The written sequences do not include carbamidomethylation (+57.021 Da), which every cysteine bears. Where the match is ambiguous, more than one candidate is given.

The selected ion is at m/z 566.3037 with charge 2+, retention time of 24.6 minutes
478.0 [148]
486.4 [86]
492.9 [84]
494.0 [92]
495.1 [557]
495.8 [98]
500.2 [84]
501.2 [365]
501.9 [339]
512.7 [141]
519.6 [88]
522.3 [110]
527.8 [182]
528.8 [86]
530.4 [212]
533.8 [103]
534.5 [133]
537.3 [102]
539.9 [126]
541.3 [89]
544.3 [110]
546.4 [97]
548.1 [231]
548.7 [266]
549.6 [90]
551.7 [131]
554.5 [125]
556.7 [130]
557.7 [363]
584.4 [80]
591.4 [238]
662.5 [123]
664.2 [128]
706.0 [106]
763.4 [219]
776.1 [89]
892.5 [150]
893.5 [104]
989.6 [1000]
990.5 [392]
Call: not identified
Precursor neutral mass: 1130.593 Da

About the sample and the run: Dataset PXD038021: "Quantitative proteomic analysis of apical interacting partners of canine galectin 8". The biological source of the sample is Canis lupus familiaris. Experimental condition: treatment: GST-galectin 8 pull-down; extract: apical biotinylation and two-step affinity purification. Enzyme: trypsin. Fragmentation: CID; instrument: LTQ Orbitrap Elite. Fragments were measured at unit resolution, so match them within 0.5 m/z.